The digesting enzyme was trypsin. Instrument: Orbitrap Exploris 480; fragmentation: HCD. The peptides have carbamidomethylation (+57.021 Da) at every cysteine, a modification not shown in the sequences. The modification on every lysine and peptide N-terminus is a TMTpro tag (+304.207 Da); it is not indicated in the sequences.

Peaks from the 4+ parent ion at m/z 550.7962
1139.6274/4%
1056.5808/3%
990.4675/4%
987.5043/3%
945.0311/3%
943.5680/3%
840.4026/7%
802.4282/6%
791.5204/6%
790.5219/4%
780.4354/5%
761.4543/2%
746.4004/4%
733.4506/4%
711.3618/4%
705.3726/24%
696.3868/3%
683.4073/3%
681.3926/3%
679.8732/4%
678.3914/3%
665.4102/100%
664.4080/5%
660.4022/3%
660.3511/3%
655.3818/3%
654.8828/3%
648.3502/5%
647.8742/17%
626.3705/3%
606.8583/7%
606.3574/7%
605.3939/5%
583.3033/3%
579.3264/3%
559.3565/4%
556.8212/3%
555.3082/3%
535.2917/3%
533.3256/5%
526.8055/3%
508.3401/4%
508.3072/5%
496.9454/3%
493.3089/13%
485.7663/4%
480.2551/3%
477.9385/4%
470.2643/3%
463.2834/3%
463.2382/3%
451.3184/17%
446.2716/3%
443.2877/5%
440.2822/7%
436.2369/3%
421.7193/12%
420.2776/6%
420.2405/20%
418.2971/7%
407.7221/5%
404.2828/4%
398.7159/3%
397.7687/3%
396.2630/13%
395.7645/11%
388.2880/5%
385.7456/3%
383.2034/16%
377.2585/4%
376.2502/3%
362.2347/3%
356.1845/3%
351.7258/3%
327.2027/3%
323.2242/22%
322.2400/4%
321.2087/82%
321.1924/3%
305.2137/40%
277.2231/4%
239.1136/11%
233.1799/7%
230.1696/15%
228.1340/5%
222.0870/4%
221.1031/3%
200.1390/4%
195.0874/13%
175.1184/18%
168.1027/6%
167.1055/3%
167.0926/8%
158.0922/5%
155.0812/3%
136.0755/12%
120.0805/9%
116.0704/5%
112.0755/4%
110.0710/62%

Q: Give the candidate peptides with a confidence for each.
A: DIDGHM[Oxidation]VNLDKYR
Match probability: 0.99

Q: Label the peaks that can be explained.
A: 110.0710 imm(H) | 136.0755 imm(Y) | 158.0922 y1-NH3 | 175.1184 y1 | 305.2137 cleaved tag | 327.2027 internal-VNL | 385.7456 y3^2 | 420.2405 b1 | 421.7193 b5^2 | 533.3256 b2 | 556.8212 y6^2 | 606.3574 y7^2 | 606.8583 y7^2+i | 647.8742 y8-CH4SO^2 | 648.3502 b3 | 679.8732 y8^2 | 705.3726 b4

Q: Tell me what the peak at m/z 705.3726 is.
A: m/z 705.3726 is b4: the first 4 residues (DIDG), charge 1+.

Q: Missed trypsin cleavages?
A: Number missed: 1, directly after K11.

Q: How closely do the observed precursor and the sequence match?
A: Calculated m/z 550.7974 implies an error of -2.1 ppm.

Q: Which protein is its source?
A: Phospholipid hydroperoxide glutathione peroxidase GPX4 (GPX4, P36969), residues 48 to 60.